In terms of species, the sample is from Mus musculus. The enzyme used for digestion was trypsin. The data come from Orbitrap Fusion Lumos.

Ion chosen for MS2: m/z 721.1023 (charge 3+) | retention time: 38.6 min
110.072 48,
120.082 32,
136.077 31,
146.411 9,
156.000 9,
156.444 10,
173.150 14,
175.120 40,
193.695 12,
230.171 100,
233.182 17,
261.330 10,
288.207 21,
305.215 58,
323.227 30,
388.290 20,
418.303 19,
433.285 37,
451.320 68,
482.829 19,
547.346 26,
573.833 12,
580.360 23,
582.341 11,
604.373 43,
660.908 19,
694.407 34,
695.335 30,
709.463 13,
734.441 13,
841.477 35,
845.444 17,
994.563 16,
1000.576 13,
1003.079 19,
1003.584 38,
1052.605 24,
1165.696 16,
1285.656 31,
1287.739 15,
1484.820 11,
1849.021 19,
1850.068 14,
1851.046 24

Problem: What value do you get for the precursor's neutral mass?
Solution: With 1.00728 as the proton mass, (m/z − 1.00728) × 3 = 2160.285 Da.

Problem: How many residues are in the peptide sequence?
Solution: 10 residues long.

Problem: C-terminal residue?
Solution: Lysine [K].

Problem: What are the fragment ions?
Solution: 451.32 (y1) | 580.36 (y2) | 694.41 (y3) | 841.48 (y4) | 433.29 (b2++) | 482.83 (b3++) | 547.35 (b4++) | 604.37 (b5++) | 660.91 (b6++) | 734.44 (b7++) | 120.08 (immonium F) | 305.22 (intact tag)

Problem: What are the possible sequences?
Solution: (+304.21)-QK(+304.21)VENLFNEK(+304.21)
Match probability: 99%

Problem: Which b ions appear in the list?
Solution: b2, b3, b4, b5, b6 and b7.

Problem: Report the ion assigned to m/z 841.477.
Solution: m/z 841.477 represents y4, namely the last 4 residues (FNEK), charge 1+.

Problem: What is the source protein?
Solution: General transcription factor II-I (Gtf2i, Q9ESZ8), residues 735 to 744.

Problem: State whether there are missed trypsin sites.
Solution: Yes: after K2 (1 in all).